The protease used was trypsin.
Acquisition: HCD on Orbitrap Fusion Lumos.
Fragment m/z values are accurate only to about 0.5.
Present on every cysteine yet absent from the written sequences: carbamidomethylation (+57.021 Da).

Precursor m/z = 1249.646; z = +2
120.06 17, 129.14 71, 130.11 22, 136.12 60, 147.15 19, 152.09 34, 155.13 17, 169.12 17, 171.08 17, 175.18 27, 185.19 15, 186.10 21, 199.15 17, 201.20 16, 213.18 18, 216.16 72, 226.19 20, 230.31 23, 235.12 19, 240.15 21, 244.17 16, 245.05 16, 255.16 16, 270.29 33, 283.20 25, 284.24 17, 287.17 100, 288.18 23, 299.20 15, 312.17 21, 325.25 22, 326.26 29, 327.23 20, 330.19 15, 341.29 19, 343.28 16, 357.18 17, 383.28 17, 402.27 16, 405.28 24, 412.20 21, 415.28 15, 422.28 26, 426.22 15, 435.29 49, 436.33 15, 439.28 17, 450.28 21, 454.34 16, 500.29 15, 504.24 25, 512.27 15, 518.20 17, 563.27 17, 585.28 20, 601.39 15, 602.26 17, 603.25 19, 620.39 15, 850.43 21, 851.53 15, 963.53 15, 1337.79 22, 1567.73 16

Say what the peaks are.
y1 +R 175.18 | y3 +PY 435.29 | y7 850.43 | y8 +L 963.53 | y11 +LCT 1337.79 | y13 +DD 1567.73 | b2 +SQ 216.16 | b3 +A 287.17 | b4 +Y 450.28 | b5 +L 563.27 | b6 +G 620.39 | b2-NH3 199.15 | b3-NH3 270.29 | b6-H2O 602.26 | b6-NH3 603.25 | a4 422.28 | Y immonium 136.12 | y3 isotope 436.33

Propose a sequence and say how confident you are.
SQAYLGVLVDDLCTLGTKEPYR (0.90)

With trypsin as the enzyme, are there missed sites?
The count is 1, after K18.

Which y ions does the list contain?
y1, y3, y7, y8, y11 and y13.

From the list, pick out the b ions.
b2, b3, b4, b5 and b6.

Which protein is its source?
tRNA uridine 5-carboxymethylaminomethyl modification enzyme MnmG (mnmG, Q8XAY0), residues 406 to 427.